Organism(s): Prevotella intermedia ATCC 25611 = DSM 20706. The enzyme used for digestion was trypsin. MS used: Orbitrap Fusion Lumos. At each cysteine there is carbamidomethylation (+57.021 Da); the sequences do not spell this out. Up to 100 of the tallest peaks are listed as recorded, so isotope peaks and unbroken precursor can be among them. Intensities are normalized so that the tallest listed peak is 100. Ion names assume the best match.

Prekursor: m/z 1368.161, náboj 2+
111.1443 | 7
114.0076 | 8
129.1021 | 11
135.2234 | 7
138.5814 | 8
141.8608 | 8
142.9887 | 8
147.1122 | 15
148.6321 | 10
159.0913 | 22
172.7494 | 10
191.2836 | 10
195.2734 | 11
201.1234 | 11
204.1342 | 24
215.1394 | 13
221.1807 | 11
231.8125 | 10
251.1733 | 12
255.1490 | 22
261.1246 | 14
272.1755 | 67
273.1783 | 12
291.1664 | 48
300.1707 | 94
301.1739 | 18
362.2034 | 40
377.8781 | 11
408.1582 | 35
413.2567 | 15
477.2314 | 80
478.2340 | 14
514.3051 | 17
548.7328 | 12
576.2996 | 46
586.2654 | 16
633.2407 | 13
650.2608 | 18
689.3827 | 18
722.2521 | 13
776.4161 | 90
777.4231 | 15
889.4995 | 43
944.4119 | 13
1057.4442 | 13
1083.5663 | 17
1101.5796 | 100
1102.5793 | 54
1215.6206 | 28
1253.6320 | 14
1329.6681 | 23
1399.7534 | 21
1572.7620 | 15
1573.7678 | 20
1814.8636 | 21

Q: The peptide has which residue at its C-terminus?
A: Lysine, i.e. K.

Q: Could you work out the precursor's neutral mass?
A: With 1.00728 as the proton mass, (m/z − 1.00728) × 2 = 2734.307 Da.

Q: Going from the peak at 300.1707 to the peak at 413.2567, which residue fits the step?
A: The gap amounts to 113.0860; the matching residue is leucine or isoleucine (L/I) at residue mass 113.0841.

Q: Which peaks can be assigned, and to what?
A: 147.1122: y1 | 204.1342: y2 | 291.1664: y3 | 362.2034: y4 | 477.2314: y5 | 576.2996: y6 | 689.3827: y7 | 776.4161: y8 | 889.4995: y9 | 1101.5796: y11 | 1215.6206: y12 | 1329.6681: y13 | 1572.7620: y15 | 1814.8636: y18 | 300.1707: b2 | 413.2567: b3 | 514.3051: b4 | 129.1021: y1-H2O | 1083.5663: y11-H2O | 272.1755: a2 | 201.1234: IS internal | 215.1394: LT internal | 261.1246: PY internal | 408.1582: PYM(ox) internal | 650.2608: PYM(ox)GNA internal | 159.0913: immonium W | 273.1783: a2 M+1 | 301.1739: b2 M+1 | 478.2340: y5 M+1 | 777.4231: y8 M+1 | 1102.5793: y11 M+1 | 1573.7678: y15 M+1

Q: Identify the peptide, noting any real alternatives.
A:
- WLLTPYM(ox)GNAGWNNPDISLVDASGK (prob. 0.99)

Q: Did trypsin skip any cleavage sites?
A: No missed sites.

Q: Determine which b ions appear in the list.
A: b2, b3 and b4.

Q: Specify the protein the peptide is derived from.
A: Tricorn protease homolog (CUB97_03705, A0A2M8M8C2), residues 465 to 489; the same sequence is also encoded elsewhere (other genes: 10).